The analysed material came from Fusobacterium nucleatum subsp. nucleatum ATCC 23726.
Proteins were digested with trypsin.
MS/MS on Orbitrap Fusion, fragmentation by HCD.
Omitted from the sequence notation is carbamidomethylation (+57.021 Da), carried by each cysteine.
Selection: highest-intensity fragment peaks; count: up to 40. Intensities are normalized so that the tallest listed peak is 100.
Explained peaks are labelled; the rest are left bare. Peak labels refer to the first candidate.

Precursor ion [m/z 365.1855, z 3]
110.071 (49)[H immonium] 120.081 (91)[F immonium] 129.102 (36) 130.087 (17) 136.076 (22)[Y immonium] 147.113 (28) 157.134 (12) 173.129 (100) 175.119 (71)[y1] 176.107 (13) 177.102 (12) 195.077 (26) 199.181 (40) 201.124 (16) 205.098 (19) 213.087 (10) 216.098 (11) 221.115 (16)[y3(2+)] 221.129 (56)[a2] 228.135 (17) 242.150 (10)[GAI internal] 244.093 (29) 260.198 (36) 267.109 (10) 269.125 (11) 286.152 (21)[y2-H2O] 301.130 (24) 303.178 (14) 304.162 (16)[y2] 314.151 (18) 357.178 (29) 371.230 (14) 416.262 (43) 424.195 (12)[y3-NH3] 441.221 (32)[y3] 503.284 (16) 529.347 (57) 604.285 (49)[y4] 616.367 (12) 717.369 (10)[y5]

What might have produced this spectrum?
  TFGAIYHER [0.99]

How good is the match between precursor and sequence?
Error -0.5 ppm vs. calculated m/z 365.1857.

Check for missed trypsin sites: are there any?
No, none.

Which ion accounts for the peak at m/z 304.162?
The peak at m/z 304.162 is assigned to y2, which represents the last 2 residues (ER), charge 1+.